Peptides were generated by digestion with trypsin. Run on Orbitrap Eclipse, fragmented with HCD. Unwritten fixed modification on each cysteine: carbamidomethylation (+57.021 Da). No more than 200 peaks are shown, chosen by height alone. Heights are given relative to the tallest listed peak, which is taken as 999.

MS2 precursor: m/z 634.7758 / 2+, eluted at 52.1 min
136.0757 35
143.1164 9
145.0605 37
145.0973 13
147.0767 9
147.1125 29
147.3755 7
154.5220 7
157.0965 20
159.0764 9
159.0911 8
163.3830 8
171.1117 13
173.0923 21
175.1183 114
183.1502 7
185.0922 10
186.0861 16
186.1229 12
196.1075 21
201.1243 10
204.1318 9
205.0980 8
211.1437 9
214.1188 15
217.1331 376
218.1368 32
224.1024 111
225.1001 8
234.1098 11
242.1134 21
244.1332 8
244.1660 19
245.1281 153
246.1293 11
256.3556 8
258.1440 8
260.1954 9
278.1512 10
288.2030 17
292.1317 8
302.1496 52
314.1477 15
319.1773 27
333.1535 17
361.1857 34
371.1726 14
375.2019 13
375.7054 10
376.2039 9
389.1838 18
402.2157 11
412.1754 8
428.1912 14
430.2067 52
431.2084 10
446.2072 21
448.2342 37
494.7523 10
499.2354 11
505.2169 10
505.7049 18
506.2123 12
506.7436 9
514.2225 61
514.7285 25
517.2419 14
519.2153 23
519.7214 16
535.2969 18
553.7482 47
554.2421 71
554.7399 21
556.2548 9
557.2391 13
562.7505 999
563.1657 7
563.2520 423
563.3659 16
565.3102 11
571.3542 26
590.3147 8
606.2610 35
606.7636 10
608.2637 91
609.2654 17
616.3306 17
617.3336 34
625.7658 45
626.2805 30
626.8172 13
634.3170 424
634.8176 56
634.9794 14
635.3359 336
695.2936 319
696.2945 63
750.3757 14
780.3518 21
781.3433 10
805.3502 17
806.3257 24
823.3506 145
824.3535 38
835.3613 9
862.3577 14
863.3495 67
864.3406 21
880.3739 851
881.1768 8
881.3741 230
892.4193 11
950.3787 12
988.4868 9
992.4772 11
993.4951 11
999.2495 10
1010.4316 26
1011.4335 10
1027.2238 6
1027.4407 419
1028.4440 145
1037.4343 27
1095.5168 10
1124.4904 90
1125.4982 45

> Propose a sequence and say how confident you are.
1. GSPFGQSCCLR (99%)

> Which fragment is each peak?
175.1183 y1 | 288.2030 y2 | 448.2342 y3 | 608.2637 y4 | 695.2936 y5 | 823.3506 y6 | 412.1754 y6^2 | 880.3739 y7 | 1027.4407 y8 | 514.2225 y8^2 | 1124.4904 y9 | 562.7505 y9^2 | 606.2610 y10^2 | 145.0605 b2 | 242.1134 b3 | 389.1838 b4 | 446.2072 b5 | 805.3502 y6-H2O | 806.3257 y6-NH3 | 862.3577 y7-H2O | 863.3495 y7-NH3 | 505.2169 y8-H2O^2 | 505.7049 y8-NH3^2 | 553.7482 y9-H2O^2 | 554.2421 y9-NH3^2 | 224.1024 b3-H2O | 371.1726 b4-H2O | 428.1912 b5-H2O | 556.2548 b6-H2O | 557.2391 b6-NH3 | 214.1188 a3 | 361.1857 a4 | 625.7658 precursor-H2O^2 | 157.0965 internal SP-CO | 185.0922 internal SP | 186.0861 internal GQ | 205.0980 internal FG | 217.1331 internal PF-CO | 245.1281 internal PF | 302.1496 internal PFG | 333.1535 internal FGQ | 430.2067 internal PFGQ | 517.2419 internal PFGQS | 218.1368 internal PF-CO isotope | 246.1293 internal PF isotope | 431.2084 internal PFGQ isotope | 514.7285 y8^2 isotope | 554.7399 y9-NH3^2 isotope | 563.2520 y9^2 isotope | 606.7636 y10^2 isotope | 609.2654 y4 isotope | 696.2945 y5 isotope | 824.3535 y6 isotope | 881.3741 y7 isotope | 1028.4440 y8 isotope | 1125.4982 y9 isotope

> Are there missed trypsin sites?
No, none.